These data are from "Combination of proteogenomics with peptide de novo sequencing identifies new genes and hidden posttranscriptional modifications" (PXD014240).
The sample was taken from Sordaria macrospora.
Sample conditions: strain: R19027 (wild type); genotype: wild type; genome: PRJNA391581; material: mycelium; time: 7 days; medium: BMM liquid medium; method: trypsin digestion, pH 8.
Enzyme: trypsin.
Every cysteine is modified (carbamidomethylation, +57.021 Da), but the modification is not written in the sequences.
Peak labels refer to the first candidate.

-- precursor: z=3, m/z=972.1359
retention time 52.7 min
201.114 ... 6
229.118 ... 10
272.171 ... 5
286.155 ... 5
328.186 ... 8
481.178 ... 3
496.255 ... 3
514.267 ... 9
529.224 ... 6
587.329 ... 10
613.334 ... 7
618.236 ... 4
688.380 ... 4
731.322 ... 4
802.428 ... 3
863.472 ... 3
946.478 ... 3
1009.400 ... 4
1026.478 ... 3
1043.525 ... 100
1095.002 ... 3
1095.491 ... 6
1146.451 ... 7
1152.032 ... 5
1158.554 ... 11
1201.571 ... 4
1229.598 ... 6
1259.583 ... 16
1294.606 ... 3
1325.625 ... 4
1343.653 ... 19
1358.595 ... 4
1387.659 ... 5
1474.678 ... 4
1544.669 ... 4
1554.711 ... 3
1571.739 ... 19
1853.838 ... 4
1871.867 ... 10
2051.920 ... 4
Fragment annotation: 272.17 y2, 587.33 y5, 688.38 y6, 802.43 y7, 946.48 y9, 1043.53 y10, 1158.55 y11, 1259.58 y12, 1387.66 y13, 1474.68 y14, 1571.74 y15, 2051.92 y20, 1026.48 y20^2, 1095.00 y21^2, 229.12 b2, 328.19 b3, 514.27 b4, 613.33 b5, 863.47 b7, 1229.60 b11, 1343.65 b12, 1871.87 b17, 1554.71 y15-NH3, 496.26 b4-H2O, 1325.63 b12-H2O, 1853.84 b17-H2O, 286.16 int VW, 529.22 int PSQTD
ID: EVVWVIHGGDHNPSQTDPGSNTPFAPR, secure, 99%
Mass error: +2.2 ppm | Matched intensity: 85% | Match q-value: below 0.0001 | From protein: feruloyl esterase (SMACR_04544, A0A8S8ZPB0) | Organism: Sordaria macrospora | Measured neutral mass: 2913.386 Da